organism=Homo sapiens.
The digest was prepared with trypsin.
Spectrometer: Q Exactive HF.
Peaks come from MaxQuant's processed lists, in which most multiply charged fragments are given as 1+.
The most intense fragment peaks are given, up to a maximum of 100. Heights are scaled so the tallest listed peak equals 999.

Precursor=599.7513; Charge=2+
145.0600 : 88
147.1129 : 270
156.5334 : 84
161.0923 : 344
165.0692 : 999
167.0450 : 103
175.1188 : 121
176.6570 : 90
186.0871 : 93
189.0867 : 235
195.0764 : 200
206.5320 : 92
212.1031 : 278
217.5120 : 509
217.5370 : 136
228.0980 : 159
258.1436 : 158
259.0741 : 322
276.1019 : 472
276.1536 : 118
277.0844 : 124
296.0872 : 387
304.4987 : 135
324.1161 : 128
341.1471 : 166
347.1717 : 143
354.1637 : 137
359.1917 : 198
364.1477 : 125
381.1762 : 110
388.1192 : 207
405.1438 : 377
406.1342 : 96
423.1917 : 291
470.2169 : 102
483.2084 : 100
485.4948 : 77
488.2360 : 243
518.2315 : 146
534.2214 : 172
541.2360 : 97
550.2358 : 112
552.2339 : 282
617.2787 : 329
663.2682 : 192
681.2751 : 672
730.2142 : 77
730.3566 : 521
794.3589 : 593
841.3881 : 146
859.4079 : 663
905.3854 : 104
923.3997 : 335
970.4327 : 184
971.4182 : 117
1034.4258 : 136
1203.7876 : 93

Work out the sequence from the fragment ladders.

Converting the precursor at m/z 599.7513 (2+) to neutral mass gives 1197.488 Da.

y ions in order from the C-terminus, measured from water plus a proton (19.018):
y1 147.1129: +128.0951 = K
y2 276.1536: +129.0407 = E
y3 423.1917: +147.0381 = M(+15.99)
y4 552.2339: +129.0422 = E
y5 681.2751: +129.0412 = E
y6 794.3589: +113.0838 = L/I
y7 923.3997: +129.0408 = E
End of the y ladder to MH+: 275.10 = a gap that fits M(+15.99) + Q (order open)

b ions in order from the N-terminus, measured from a proton (1.007):
b2 276.1019: +275.0946 = a gap that fits M(+15.99) + Q (order open)
b3 405.1438: +129.0419 = E
b4 518.2315: +113.0877 = L/I

Putting the steps together: [gap 275.0946]ELEEM[Oxidation]EK. This is not a full sequence. Any L could be I.

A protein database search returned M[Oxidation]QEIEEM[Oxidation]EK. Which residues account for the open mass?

The gap of 275.0946 is M[Oxidation]Q, calculated 275.094.
The peptide's calculated mass is 1197.489 Da.

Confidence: very strong
Matched peaks:
  147.1129 y1
  212.1031 b2-CH4SO
  258.1436 y2-H2O
  259.0741 b2-NH3
  276.1019 b2
  276.1536 y2
  341.1471 y5^2
  359.1917 y3-CH4SO
  388.1192 b3-NH3
  405.1438 b3
  423.1917 y3
  488.2360 y4-CH4SO
  518.2315 b4
  534.2214 y4-H2O
  552.2339 y4
  617.2787 y5-CH4SO
  663.2682 y5-H2O
  681.2751 y5
  794.3589 y6
  859.4079 y7-CH4SO
  905.3854 y7-H2O
  923.3997 y7
  1034.4258 y8-NH3